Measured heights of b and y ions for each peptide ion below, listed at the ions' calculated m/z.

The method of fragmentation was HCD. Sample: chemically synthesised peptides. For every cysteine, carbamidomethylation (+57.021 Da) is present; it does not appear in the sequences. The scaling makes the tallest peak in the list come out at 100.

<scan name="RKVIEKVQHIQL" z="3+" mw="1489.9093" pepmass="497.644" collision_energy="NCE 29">
<mz>981.62 865.53 853.56 754.49 737.43 680.41 638.36 626.40 616.39 559.84 510.30 497.36 491.31 433.27 427.28 384.27 377.75 373.24 313.70 260.16 249.18 132.10</mz>
<y>1 4 1 4 6 21 4 14 100 90 6 2 4 4 11 3 13 4 2 16 2 11</y>
<assignment>"b8" "y7" "b7" "b6" "y6" "b11++" "y5" "b5" "b10++" "b9++" "y4" "b4" "b8++" "y7++" "b7++" "b3" "b6++" "y3" "b5++" "y2" "b4++" "y1"</assignment>
</scan>

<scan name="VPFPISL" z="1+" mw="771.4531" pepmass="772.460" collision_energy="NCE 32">
<mz>673.39 641.37 576.34 554.33 441.25 429.27 344.20 332.22 219.13 197.13</mz>
<y>18 4 20 14 13 100 18 4 10 29</y>
<assignment>"y6" "b6" "y5" "b5" "b4" "y4" "b3" "y3" "y2" "b2"</assignment>
</scan>

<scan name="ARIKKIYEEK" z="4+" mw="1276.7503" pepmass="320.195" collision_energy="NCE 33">
<mz>809.44 710.50 681.35 597.42 568.26 501.81 469.32 437.29 405.20 355.76 341.23 299.21 276.16 228.15 147.11</mz>
<y>5 3 8 48 16 5 68 10 11 29 23 47 24 100 65</y>
<assignment>"y6" "b6" "y5" "b5" "y4" "b8++" "b4" "b7++" "y3" "b6++" "b3" "b5++" "y2" "b2" "y1"</assignment>
</scan>

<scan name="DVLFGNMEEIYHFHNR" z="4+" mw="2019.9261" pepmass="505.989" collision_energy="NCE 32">
<mz>1244.58 1115.54 986.50 873.41 847.38 777.36 773.85 745.34 710.35 688.31 646.32 622.79 573.29 565.26 558.27 532.28 493.75 475.26 459.21 437.21 426.22 355.68 328.19 289.16 287.15 215.10 175.12</mz>
<y>7 11 17 62 28 6 100 17 74 39 10 60 90 5 70 5 39 7 2 57 54 50 30 26 2 99 32</y>
<assignment>"y9" "y8" "y7" "y6" "y13++" "b7" "y12++" "y11++" "y5" "y10++" "b6" "y9++" "y4" "y13+++" "y8++" "b5" "y7++" "b4" "y10+++" "y6++" "y3" "y5++" "b3" "y2" "y4++" "b2" "y1"</assignment>
</scan>

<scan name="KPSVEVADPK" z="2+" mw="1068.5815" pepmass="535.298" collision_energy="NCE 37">
<mz>941.49 844.44 826.43 757.41 711.40 658.34 640.37 541.30 529.30 430.23 412.26 359.19 313.19 244.17 226.15 147.11</mz>
<y>6 4 28 1 3 2 5 4 2 2 3 1 2 100 24 15</y>
<assignment>"y9" "y8" "b8" "y7" "b7" "y6" "b6" "b5" "y5" "y4" "b4" "y3" "b3" "y2" "b2" "y1"</assignment>
</scan>

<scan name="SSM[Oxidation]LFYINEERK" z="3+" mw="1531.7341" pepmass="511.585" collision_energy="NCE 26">
<mz>1211.64 1098.56 951.49 788.43 745.32 723.36 679.84 675.34 606.32 582.26 561.30 549.78 476.25 435.19 394.72 338.17 322.11 303.21 175.07 152.11 147.11</mz>
<y>1 10 20 24 7 19 89 47 100 7 11 77 32 4 11 10 16 7 24 2 1</y>
<assignment>"y9" "y8" "y7" "y6" "b6" "y11++" "y10++" "y5" "y9++" "b5" "y4" "y8++" "y7++" "b4" "y6++" "y5++" "b3" "y2" "b2" "y2++" "y1"</assignment>
</scan>

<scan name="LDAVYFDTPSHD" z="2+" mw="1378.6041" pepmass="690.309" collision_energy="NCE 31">
<mz>1266.53 1151.50 1080.46 981.39 818.33 671.26 556.24 491.20 455.19 399.22 358.14 300.16 271.10 229.12</mz>
<y>7 9 9 78 42 24 29 4 59 12 5 100 18 58</y>
<assignment>"y11" "y10" "y9" "y8" "y7" "y6" "y5" "y8++" "y4" "b4" "y3" "b3" "y2" "b2"</assignment>
</scan>

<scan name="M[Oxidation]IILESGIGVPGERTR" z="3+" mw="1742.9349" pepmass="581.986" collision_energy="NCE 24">
<mz>798.96 742.41 685.87 629.33 616.34 564.81 561.31 521.29 487.29 436.24 374.21 358.20 261.13</mz>
<y>6 100 71 32 1 17 1 6 3 3 20 2 20</y>
<assignment>"y15++" "y14++" "y13++" "y12++" "b5" "y11++" "y4" "y10++" "b4" "y8++" "b3" "y6++" "b2"</assignment>
</scan>

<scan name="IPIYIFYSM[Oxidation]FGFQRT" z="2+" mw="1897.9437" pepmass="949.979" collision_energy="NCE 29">
<mz>1688.81 1575.73 1412.67 1348.66 1299.58 1152.51 997.54 989.45 902.42 893.44 890.45 788.37 755.38 747.44 650.29 608.32 600.38 551.29 487.29 404.23 324.23 276.17 211.14</mz>
<y>12 39 43 28 100 54 3 41 21 22 5 4 16 11 3 16 23 4 88 7 29 4 97</y>
<assignment>"y13" "y12" "y11" "b11" "y10" "y9" "b8" "y8" "y7" "y14++" "b14++" "y12++" "y6" "b6" "y10++" "y5" "b5" "y4" "b4" "y3" "b3" "y2" "b2"</assignment>
</scan>